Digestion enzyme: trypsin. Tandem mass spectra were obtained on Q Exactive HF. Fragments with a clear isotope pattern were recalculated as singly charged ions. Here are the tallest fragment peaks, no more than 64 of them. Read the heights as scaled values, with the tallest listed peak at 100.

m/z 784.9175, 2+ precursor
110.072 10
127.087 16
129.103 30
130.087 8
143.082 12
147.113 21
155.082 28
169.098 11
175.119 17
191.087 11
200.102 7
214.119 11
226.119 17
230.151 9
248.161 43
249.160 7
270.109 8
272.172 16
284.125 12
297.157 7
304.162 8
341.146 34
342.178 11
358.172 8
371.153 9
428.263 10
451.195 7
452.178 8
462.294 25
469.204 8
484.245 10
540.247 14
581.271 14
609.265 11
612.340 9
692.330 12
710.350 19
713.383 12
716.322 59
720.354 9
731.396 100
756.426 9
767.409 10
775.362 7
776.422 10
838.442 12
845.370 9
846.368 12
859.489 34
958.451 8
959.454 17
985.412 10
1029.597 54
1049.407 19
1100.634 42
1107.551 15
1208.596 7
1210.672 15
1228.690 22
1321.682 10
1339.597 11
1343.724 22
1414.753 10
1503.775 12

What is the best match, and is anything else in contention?
GPADQAGLKPGDTITK
Assignment confidence: confident

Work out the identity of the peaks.
- 147.113: y1
- 248.161: y2
- 462.294: y4
- 731.396: y7
- 859.489: y8
- 1029.597: y10
- 1100.634: y11
- 1228.690: y12
- 1343.724: y13
- 1414.753: y14
- 155.082: b2
- 226.119: b3
- 341.146: b4
- 469.204: b5
- 540.247: b6
- 710.350: b8
- 838.442: b9
- 1107.551: b12
- 1208.596: b13
- 1321.682: b14
- 129.103: y1-H2O
- 130.087: y1-NH3
- 230.151: y2-H2O
- 713.383: y7-H2O
- 1210.672: y12-H2O
- 451.195: b5-H2O
- 452.178: b5-NH3
- 692.330: b8-H2O
- 127.087: a2
- 169.098: internal PA
- 200.102: internal QA
- 270.109: internal PGD
- 284.125: internal PAD
- 484.245: internal PGDTI

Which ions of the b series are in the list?
b2, b3, b4, b5, b6, b8, b9, b12, b13 and b14.

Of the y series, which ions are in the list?
y1, y2, y4, y7, y8, y10, y11, y12, y13 and y14.

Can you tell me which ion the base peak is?
The signal at m/z 731.396 corresponds to y7, namely the last 7 residues (PGDTITK), charge 1+.